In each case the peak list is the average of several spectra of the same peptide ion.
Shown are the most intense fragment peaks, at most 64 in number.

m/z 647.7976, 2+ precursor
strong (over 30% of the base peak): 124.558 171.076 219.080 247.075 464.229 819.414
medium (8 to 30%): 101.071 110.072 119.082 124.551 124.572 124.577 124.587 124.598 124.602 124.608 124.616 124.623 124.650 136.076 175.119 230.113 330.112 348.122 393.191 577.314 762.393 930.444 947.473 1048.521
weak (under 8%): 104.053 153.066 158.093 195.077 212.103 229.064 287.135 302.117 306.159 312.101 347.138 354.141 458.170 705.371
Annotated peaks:
  175.119 y1
  306.159 y2
  393.191 y3
  464.229 y4
  577.314 y5
  705.371 y6
  762.393 y7
  819.414 y8
  947.473 y9
  1048.521 y10
  247.075 b2
  348.122 b3
  158.093 y1-NH3
  930.444 y9-NH3
  229.064 b2-H2O
  330.112 b3-H2O
  458.170 b4-H2O
  219.080 a2
  212.103 TQ-H2O internal
  230.113 TQ internal
  287.135 TQG internal
  101.071 Imm-Q
  104.053 Imm-M
Peptide candidates:
#1 DMTQGGQIASMR [firm]
Molecular formula: C50H87N17O19S2; Calculated mass: 1293.5806 Da; Explained intensity: 60%; Bond coverage: 10 of 11

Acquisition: The sample under study is from Escherichia coli. The fragmentation method was HCD.